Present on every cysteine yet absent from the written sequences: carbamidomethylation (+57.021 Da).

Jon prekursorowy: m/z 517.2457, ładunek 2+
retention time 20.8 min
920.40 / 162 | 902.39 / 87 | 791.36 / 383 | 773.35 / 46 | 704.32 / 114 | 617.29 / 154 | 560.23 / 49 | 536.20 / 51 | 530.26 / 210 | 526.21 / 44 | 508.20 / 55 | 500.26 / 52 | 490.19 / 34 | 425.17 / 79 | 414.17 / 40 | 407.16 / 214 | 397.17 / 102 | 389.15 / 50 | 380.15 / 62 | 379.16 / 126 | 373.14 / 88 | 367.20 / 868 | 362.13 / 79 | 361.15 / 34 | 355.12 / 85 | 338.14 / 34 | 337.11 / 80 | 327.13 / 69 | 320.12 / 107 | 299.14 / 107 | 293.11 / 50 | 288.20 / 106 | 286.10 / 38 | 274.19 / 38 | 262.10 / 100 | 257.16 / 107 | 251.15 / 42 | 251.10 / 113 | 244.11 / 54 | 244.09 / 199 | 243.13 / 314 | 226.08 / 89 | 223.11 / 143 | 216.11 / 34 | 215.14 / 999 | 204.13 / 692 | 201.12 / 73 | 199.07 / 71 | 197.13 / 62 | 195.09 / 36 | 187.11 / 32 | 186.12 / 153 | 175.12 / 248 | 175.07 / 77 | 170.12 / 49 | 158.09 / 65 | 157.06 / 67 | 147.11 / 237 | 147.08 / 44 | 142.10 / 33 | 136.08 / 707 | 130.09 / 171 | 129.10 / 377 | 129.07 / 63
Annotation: 129.10 y1-H2O, 130.09 y1-NH3, 136.08 immonium Y, 147.08 internal-SS-CO, 147.11 y1, 157.06 internal-SS-H2O, 175.07 internal-SS, 186.12 y2-H2O, 187.11 y2-NH3, 204.13 y2, 215.14 a2, 223.11 internal-SY-CO, 243.13 b2, 251.10 internal-SY, 262.10 internal-SSS, 299.14 internal-YY-CO, 320.12 internal-SSY-H2O, 327.13 internal-YY, 338.14 internal-SSY, 367.20 y3, 414.17 internal-SYY, 425.17 internal-SSSY, 530.26 y4, 617.29 y5, 704.32 y6, 773.35 y7-H2O, 791.36 y7, 902.39 y8-H2O, 920.40 y8
Top candidate: IESSSYYGK (prob. 99%)
Molecular formula: C46H68N10O17; Calculated monoisotopic mass: 1032.4764 Da; Matched intensity: 72%; Backbone bonds with an ion: 8 of 8; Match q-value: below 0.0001; From protein: Bifunctional polymyxin resistance protein ArnA (arnA, B4ETL7); Measured neutral mass: 1032.477 Da; Stretches of unproven order: none

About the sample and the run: Organisms in this study: Candida albicans and Proteus mirabilis HI4320. Sample conditions: strain: HI4320; medium: KBM cell culture medium; treatment: none (unconditioned medium); time: 5 h. Proteolysis: trypsin. Instrument = Q Exactive HF.